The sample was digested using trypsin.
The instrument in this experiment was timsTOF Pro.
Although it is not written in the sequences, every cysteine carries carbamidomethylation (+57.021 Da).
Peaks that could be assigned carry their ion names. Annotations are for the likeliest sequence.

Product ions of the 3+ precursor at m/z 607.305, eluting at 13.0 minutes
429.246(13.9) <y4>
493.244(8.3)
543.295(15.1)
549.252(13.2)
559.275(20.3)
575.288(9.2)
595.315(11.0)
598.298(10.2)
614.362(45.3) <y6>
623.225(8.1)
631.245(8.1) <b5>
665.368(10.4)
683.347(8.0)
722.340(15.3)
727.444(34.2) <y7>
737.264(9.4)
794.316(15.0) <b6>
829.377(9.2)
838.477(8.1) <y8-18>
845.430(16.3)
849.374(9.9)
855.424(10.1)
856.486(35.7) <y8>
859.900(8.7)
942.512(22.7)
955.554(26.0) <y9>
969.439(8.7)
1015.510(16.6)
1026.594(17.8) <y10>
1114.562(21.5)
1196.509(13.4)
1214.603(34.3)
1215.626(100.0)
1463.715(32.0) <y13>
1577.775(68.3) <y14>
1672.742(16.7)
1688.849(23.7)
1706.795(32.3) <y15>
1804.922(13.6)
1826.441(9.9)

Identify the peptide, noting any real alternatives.
LENCNYAVELGKNPAK (99%)

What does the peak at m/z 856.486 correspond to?
The peak at m/z 856.486 is y8: the last 8 residues (ELGKNPAK), charge 1+.

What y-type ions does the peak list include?
y4, y6, y7, y8, y9, y10, y13, y14 and y15.

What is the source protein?
Plastin-3 (Pls3, Q99K51), residues 460 to 475.

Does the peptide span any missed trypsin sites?
The count is 1, after K12.